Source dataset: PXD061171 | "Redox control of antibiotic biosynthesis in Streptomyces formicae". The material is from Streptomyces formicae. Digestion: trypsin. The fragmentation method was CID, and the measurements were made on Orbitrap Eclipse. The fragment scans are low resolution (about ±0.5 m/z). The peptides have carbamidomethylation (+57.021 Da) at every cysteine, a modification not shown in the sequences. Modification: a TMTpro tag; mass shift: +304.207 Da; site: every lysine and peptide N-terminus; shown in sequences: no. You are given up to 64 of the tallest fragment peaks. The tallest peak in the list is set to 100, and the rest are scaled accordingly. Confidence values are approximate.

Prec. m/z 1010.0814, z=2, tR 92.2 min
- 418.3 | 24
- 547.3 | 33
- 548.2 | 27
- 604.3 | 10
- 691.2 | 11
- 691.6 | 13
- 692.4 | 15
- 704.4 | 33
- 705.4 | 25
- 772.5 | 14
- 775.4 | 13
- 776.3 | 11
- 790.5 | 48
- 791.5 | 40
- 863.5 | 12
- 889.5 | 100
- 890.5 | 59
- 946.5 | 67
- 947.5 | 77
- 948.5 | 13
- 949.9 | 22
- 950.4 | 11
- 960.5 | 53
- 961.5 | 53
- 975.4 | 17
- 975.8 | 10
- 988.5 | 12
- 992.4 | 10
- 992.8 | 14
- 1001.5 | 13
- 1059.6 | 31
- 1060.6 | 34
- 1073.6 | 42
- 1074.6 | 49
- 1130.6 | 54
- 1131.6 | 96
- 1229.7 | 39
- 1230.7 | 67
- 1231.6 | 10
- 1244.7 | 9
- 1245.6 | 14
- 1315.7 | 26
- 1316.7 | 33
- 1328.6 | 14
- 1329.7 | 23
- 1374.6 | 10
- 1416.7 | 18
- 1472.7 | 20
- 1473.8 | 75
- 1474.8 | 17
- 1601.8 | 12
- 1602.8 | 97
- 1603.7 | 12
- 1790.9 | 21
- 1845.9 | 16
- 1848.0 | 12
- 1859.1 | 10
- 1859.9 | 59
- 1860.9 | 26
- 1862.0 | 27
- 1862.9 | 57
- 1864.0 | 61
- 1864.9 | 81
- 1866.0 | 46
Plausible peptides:
1) LEGSVVAIGNAPTALFR 0.99
Modified residues: only the fixed ones
Precursor error: -0.1 ppm
Intensity explained: 34%
Cleavages seen: 11 of 16
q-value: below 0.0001
Protein's organism: Streptomyces formicae
Neutral mass: 2018.148 Da
Fragment assignments: 704.4 y_6 | 775.4 y_7 +A | 889.5 y_8 +N | 946.5 y_9 +G | 1059.6 y_10 +I | 1130.6 y_11 +A | 1229.7 y_12 +V | 1328.6 y_13 +V | 1472.7 y_15 +GS | 1601.8 y_16 +E | 418.3 b_1 +L | 547.3 b_2 +E | 604.3 b_3 +G | 691.6 b_4 +S | 790.5 b_5 +V | 960.5 b_7 +VA | 1073.6 b_8 +I | 1244.7 b_10 +GN | 1315.7 b_11 +A | 772.5 b_5-H2O | 890.5 y_8 13C